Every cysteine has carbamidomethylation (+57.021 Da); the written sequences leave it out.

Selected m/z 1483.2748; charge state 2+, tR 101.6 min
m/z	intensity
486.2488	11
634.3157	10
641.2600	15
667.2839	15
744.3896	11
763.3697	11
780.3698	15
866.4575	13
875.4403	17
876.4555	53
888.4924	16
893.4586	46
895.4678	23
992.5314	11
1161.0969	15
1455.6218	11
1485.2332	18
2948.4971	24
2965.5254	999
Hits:
- LSYSTDLLPSLSDLGLSEWLAETDLVK	60%
Observed mass: 2964.535 Da
Explained peaks: 667.2839 [b6] | 780.3698 [b7] | 875.4403 [b8-H2O] | 888.4924 [y8] | 893.4586 [b8] | 2965.5254 [precursor]

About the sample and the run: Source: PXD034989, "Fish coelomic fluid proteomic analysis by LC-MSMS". Protein cleavage by trypsin. What were the spectra measured on? timsTOF Pro.